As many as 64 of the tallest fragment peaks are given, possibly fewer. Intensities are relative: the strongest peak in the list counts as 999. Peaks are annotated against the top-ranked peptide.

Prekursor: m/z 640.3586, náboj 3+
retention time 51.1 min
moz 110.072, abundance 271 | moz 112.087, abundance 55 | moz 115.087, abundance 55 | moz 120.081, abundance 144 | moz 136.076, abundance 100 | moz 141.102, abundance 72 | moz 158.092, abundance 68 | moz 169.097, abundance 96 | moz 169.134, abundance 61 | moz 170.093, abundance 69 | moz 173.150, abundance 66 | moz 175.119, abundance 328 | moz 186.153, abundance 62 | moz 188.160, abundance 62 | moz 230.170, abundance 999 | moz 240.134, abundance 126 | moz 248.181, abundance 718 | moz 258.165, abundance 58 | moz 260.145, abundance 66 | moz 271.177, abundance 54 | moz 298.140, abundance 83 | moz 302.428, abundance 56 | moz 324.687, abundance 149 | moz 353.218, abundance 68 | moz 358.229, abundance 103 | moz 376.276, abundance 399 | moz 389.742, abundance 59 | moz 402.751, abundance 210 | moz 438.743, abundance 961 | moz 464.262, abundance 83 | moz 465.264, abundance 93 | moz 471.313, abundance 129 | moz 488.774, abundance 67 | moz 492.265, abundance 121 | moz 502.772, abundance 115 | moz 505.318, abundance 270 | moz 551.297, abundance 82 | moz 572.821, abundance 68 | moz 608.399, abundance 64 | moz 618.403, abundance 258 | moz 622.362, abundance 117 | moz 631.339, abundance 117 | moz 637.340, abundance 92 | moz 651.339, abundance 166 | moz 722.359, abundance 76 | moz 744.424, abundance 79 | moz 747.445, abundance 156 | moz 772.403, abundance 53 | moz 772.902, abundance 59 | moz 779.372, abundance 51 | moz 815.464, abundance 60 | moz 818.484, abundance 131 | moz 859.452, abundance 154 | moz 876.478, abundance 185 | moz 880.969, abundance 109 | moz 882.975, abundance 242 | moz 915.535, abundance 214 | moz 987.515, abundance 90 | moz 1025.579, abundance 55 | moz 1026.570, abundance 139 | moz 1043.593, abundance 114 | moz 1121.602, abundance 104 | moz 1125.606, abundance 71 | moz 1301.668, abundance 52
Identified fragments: 376.276 [y1 +K[TMT6plex]], 505.318 [y2 +E], 618.403 [y3 +L], 747.445 [y4 +E], 818.484 [y5 +A], 915.535 [y6 +P], 1043.593 [y7 +Q], 492.265 [b2 +[TMT6plex]-FD], 324.687 [b3^2 +R], 876.478 [b5 +ID], 438.743 [b5^2], 502.772 [b6^2 +Q], 551.297 [b7^2 +P], 1301.668 [b9 +AE], 651.339 [b9^2], 772.403 [b11^2 +LE], 1025.579 [y7-H2O], 1026.570 [y7-NH3], 631.339 [b3-NH3], 744.424 [b4-NH3], 859.452 [b5-NH3], 987.515 [b6-NH3], 141.102 [internal PA-CO], 169.097 [internal PA], 298.140 [internal PAE], 112.087 [imm R-NH3], 120.081 [imm F], 230.170 [whole tag], 772.902 [b11^2 isotope]
Putative peptide: [TMT6plex]-FDRIDQPAELEK[TMT6plex]
Conf.: 0.99
Chemical formula: C80[13C]8H141N19[15N]2O26
Calculated monoisotopic mass: 1918.0566 Da
Precursor error: -1.4 ppm
Share of listed intensity explained: 58%
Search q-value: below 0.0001

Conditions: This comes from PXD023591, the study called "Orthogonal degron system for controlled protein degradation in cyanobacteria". The biological source of the sample is Synechococcus elongatus PCC 7942 = FACHB-805. Recorded for this sample: strain: PCC 7942; method: TMT labelling, nanoLC-MS/MS Q Exactive HF-X, HCD DDA; mixed conditions: uninduced, 2 h induced, 4 h induced degron system (3 replicates each). Digestion: trypsin.